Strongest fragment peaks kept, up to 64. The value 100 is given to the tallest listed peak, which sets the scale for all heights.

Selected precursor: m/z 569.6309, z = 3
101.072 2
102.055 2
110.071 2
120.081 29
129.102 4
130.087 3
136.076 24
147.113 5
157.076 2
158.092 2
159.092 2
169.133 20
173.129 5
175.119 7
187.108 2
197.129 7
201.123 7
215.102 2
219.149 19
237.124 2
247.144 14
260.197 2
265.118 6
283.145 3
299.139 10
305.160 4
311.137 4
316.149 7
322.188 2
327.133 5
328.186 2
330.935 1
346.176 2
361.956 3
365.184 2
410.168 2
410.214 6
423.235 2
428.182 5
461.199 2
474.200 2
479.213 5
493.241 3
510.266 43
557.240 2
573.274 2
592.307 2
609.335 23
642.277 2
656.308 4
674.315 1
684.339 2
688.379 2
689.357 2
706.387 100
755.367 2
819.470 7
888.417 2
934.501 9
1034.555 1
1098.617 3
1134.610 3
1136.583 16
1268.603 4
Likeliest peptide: VFYYTVDLPVSTFR, 0.99
Chemical formula: C83H119N17O22; Theoretical neutral mass: 1705.8716 Da; Precursor error: -0.4 ppm; Explained intensity: 86%; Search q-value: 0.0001; Species: Danio rerio; Precursor neutral mass: 1705.871 Da; Residues whose order the peaks leave open: V1-F2
Ions assigned: 120.081 = immonium F, 136.076 = immonium Y, 158.092 = y1-NH3, 169.133 = PV-CO internal, 173.129 = TV-CO internal, 175.119 = y1, 187.108 = VS internal, 197.129 = PV internal, 201.123 = TV internal, 215.102 = VD internal, 219.149 = a2, 237.124 = YT-CO internal, 247.144 = b2, 265.118 = YT internal, 283.145 = FY-CO internal, 299.139 = YY-CO internal, 305.160 = y2-NH3, 311.137 = FY internal, 316.149 = TVD internal, 322.188 = y2, 327.133 = YY internal, 328.186 = VDL internal, 410.168 = YYT-H2O internal, 423.235 = y3, 428.182 = YYT internal, 474.200 = FYY internal, 479.213 = YTVD internal, 493.241 = y4-NH3, 510.266 = y4, 573.274 = b4, 592.307 = y5-NH3, 609.335 = y5, 656.308 = b5-H2O, 674.315 = b5, 688.379 = y6-H2O, 689.357 = y6-NH3, 706.387 = y6, 755.367 = b6-H2O, 819.470 = y7, 888.417 = b7, 934.501 = y8, 1134.610 = y10

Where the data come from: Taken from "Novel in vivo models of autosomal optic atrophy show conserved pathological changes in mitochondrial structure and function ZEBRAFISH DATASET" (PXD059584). Sample source (organism): Danio rerio. The protease here was trypsin. What were the spectra measured on? Q Exactive. The software merged each recognised isotope cluster into one peak at charge 1.